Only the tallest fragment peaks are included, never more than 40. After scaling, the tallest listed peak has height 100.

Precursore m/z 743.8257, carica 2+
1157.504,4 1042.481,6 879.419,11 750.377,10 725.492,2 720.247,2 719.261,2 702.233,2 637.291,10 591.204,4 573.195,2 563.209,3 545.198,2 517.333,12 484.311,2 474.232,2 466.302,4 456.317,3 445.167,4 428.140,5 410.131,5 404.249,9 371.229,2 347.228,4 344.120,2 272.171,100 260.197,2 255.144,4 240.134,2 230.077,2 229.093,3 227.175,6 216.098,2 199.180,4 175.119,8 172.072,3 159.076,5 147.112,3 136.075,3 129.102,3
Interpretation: TGGNDYEIYSDPR
Confidence: 99%
Chemical formula: C63H91N17O25
Monoisotopic mass: 1485.6372 Da
Bonds covered: 10 of 12
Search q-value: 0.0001
Taxon: Sparus aurata
Measured neutral mass: 1485.637 Da
Stretches of unproven order: T1-G2, S10-D11
Fragment assignments:
m/z 136.08: immonium Y
m/z 159.08: b2
m/z 172.07: int(GN)
m/z 175.12: y1
m/z 216.10: b3
m/z 229.09: int(GGN)
m/z 230.08: int(ND)
m/z 255.14: y2-17
m/z 272.17: y2
m/z 344.12: int(GGND)
m/z 428.14: b5-17
m/z 445.17: b5
m/z 474.23: y4
m/z 591.20: b6-17
m/z 637.29: y5
m/z 719.26: b7-18
m/z 720.25: b7-17
m/z 750.38: y6
m/z 879.42: y7
m/z 1042.48: y8
m/z 1157.50: y9

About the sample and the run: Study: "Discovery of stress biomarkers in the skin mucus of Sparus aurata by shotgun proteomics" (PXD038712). The sample was prepared from Sparus aurata. Sample details: material: skin mucus; treatment: hypoxia. For digestion, trypsin was used. For these measurements the instrument was Q Exactive.